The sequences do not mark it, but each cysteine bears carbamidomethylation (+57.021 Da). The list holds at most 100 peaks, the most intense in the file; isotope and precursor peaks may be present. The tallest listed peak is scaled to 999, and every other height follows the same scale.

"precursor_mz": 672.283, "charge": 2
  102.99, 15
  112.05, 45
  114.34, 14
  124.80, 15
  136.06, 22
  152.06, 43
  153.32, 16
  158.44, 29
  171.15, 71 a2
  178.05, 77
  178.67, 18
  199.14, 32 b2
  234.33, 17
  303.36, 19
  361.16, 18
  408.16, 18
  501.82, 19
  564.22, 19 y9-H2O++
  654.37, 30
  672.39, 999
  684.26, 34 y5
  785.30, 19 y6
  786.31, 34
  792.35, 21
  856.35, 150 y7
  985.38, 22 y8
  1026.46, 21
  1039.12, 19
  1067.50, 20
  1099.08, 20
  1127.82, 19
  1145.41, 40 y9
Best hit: VVCEATMM[+15.9949]CAR (confidence 0.60); or VVCEATM[+15.9949]MCAR (confidence 0.40)
Too few site-determining ions to place the modification firmly.
Source protein: 3-hydroxyacyl-[acyl-carrier-protein] dehydratase FabZ (fabZ, P0A6Q8)

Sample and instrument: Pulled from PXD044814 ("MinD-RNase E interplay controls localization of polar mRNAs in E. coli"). Source species: Escherichia coli. Experimental condition: strain: chi1488 (minicell-producing); material: minicells (cell poles); extract: anti-GFP pull-down of MS2-GFP-bound RNA, on-bead tryptic digest. Digestion was done with trypsin. Acquisition instrument: Q Exactive Plus. Multiply charged fragments may be listed at their singly charged m/z, since the data were charge-deconvoluted.